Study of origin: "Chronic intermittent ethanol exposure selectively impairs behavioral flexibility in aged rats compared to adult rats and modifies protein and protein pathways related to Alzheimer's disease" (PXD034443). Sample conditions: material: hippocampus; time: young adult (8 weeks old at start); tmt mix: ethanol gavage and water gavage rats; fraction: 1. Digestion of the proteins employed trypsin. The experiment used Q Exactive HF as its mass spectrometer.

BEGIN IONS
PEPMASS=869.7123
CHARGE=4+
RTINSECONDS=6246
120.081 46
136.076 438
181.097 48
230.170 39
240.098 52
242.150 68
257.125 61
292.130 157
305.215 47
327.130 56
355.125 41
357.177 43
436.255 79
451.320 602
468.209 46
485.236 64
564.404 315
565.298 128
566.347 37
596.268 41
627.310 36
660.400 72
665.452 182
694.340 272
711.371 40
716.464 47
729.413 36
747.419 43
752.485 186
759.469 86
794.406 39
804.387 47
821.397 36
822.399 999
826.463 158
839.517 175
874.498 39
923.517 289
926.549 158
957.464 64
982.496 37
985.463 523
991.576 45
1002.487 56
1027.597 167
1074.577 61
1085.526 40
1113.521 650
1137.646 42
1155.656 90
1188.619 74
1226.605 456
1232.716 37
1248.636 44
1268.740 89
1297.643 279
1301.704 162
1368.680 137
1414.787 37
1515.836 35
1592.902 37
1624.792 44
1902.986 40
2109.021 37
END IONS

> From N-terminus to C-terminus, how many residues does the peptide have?
25 residues.

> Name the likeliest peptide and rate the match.
(tmtpro)-MEEQYQIAAQQDLQQVLQTSSSTLK(tmtpro)
Reliability: very strong, 99%
Alternatives: none

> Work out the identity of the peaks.
y1 +K(tmtpro) at 451.320; y2 +L at 564.404; y3 +T at 665.452; y4 +S at 752.485; y5 +S at 839.517; y6 +S at 926.549; y7 +T at 1027.597; y8 +Q at 1155.656; y9 +L at 1268.740; b1 +(tmtpro)-M at 436.255; b2 +E at 565.298; b3 +E at 694.340; b4 +Q at 822.399; b5 +Y at 985.463; b6 +Q at 1113.521; b7 +I at 1226.605; b8 +A at 1297.643; b9 +A at 1368.680; b11 +QQ at 1624.792; b15 at 2109.021; y8-H2O at 1137.646; b4-H2O at 804.387; a4 at 794.406; a5 at 957.464; a6 at 1085.526; int QI at 242.150; int QQ at 257.125; int QY at 292.130; int QDL at 357.177; int QQDL at 485.236; imm. Y at 136.076; tag ion at 305.215